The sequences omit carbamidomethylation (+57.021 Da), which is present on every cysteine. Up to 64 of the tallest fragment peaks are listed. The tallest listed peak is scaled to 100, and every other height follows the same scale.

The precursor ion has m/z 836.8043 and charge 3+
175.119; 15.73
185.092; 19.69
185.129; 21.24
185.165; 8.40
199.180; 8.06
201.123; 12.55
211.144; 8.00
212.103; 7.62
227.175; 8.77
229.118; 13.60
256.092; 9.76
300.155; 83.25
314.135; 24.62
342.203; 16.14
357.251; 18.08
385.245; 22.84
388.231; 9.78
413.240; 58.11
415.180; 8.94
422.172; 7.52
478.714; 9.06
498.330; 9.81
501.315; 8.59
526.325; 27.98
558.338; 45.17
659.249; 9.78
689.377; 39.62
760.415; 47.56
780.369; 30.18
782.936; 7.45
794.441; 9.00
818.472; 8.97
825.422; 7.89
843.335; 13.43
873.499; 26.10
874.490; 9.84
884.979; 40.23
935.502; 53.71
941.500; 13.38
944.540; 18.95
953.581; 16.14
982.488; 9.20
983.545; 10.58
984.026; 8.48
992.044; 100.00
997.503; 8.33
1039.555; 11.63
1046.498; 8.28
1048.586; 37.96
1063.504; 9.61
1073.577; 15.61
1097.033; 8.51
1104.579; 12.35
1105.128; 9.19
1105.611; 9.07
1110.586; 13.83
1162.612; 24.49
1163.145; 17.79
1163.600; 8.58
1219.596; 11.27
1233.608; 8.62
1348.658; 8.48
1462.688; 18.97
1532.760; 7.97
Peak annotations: 175.119 -> y1; 185.129 -> b2; 199.180 -> internal LI-CO; 201.123 -> internal LD-CO; 227.175 -> internal LI; 229.118 -> internal LD; 300.155 -> b3; 342.203 -> internal LDL; 385.245 -> a4; 388.231 -> y3; 413.240 -> b4; 498.330 -> a5; 501.315 -> y4; 526.325 -> b5; 558.338 -> y5; 689.377 -> y6; 760.415 -> y7; 782.936 -> b15^2+; 873.499 -> y8; 884.979 -> y17^2+; 935.502 -> y18^2+; 944.540 -> y9; 953.581 -> b9; 992.044 -> y19^2+; 1048.586 -> y20^2+; 1073.577 -> y10; 1105.128 -> y21^2+
Suggested sequence: ALDLILTGRPVSAQEALAMGLVNR
Reliability: near certain, 99%
Alternatives: nothing close
Formula: C109H190N32O33S
Monoisotopic mass: 2507.3894 Da
Matched intensity: 64%
Bonds covered: 16 of 23
Neutral mass: 2507.391 Da
Residues whose order the peaks leave open: A1-L2, G8-R9, P10-Q14, V22-N23

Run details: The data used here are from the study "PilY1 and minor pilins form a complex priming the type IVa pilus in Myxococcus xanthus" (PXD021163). The specimen is from Myxococcus xanthus DK 1622. Sample details: strain: DK1622 derivative. Digestion: trypsin. Spectra were acquired on Q Exactive.